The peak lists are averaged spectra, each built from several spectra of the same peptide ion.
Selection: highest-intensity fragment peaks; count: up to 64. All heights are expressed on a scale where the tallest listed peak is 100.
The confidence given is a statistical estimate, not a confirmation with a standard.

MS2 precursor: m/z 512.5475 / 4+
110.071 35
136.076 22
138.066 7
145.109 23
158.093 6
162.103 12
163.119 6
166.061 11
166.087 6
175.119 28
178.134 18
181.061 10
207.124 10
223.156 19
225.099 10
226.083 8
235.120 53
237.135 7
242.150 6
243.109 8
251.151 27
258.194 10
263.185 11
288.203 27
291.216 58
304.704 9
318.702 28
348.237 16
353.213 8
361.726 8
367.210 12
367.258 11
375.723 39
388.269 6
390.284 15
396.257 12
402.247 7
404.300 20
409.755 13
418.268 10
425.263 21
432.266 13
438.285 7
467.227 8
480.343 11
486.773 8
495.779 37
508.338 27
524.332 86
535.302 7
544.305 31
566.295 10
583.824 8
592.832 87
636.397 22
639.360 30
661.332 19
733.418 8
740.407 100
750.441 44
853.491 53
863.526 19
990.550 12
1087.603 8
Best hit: (itraq4)-LHIQNIPPHITDVHLR
Confidence: 99%
Chemical formula: C90[13C]3H151N28[15N]O23
Monoisotopic mass: 2046.1609 Da
Share of listed intensity explained: 76%
Cleavages seen: 14 of 15
Assigned peaks:
110.071 35 imm(H)
136.076 22 ?
138.066 7 ?
145.109 23 whole tag
158.093 6 y1-NH3
162.103 12 ?
163.119 6 ?
166.061 11 ?
166.087 6 ?
175.119 28 y1
178.134 18 ?
181.061 10 ?
207.124 10 internal-PH-CO
223.156 19 internal-HI-CO
225.099 10 ?
226.083 8 ?
235.120 53 internal-PH
237.135 7 internal-VH
242.150 6 internal-IQ
243.109 8 internal-QN
251.151 27 internal-HI
258.194 10 b1
263.185 11 ?
288.203 27 y2
291.216 58 ?
304.704 9 ?
318.702 28 b4 2+
348.237 16 ?
353.213 8 ?
361.726 8 ?
367.210 12 b5-NH3 2+
367.258 11 a2
375.723 39 b5 2+
388.269 6 ?
390.284 15 ?
396.257 12 ?
402.247 7 ?
404.300 20 ?
409.755 13 ?
418.268 10 ?
425.263 21 y3
432.266 13 b6 2+
438.285 7 ?
467.227 8 internal-HITD
480.343 11 a3
486.773 8 y8-H2O 2+
495.779 37 y8 2+
508.338 27 b3
524.332 86 y4
535.302 7 y9-H2O 2+
544.305 31 y9 2+
566.295 10 ?
583.824 8 y10-H2O 2+
592.832 87 y10 2+
636.397 22 b4
639.360 30 y5
661.332 19 internal-PPHITD
733.418 8 b5-NH3
740.407 100 y6
750.441 44 b5
853.491 53 y7
863.526 19 b6
990.550 12 y8
1087.603 8 y9

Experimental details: The specimen is from Plasmodium falciparum. Fragmentation = HCD.